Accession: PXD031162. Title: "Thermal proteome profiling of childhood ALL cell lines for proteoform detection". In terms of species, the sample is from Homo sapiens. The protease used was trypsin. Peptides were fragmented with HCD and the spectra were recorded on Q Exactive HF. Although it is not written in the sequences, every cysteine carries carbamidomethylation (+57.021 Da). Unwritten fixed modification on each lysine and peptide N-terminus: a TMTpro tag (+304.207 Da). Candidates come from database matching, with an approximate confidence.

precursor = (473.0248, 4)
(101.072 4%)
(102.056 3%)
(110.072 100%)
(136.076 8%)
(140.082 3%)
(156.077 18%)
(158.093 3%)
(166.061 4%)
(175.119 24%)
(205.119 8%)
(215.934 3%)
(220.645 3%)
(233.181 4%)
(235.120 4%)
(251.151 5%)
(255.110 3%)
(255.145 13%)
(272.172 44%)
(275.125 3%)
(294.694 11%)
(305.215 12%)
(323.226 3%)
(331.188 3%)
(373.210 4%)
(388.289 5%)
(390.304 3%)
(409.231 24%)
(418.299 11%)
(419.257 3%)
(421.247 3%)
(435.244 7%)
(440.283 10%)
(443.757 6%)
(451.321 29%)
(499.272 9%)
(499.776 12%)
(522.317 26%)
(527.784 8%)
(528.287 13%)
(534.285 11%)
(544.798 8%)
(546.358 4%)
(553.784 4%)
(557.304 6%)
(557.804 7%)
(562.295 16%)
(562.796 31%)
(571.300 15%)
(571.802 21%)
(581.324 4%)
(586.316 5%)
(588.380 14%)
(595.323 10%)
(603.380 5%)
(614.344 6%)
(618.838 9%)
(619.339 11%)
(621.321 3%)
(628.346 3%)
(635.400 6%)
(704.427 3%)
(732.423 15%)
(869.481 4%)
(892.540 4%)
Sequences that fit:
1. LQGEHQGSLIIHPR [near certain, 99%]
Modified residues: only the fixed ones | Precursor error: +5.1 ppm | Explained intensity: 58% | Bonds covered: 13 of 13 | Protein: Protein-tyrosine kinase 2-beta (PTK2B, Q14289) | Residues whose order the peaks leave open: none
Marked peaks:
101.072,imm. Q
102.056,imm. E
110.072,imm. H
158.093,y1-NH3
175.119,y1
205.119,y3^2
235.120,int. HP
251.151,int. IH
255.145,y2-NH3
272.172,y2
305.215,cleaved tag
390.304,a1
409.231,y3
418.299,b1
435.244,b5^2
499.272,b6^2
522.317,y4
527.784,b7^2
546.358,b2
562.295,b8-H2O^2
571.300,b8^2
603.380,b3
618.838,b9-H2O^2
619.339,b9-H2O^2 M+1
635.400,y5
704.427,a4
732.423,b4
869.481,b5
892.540,y8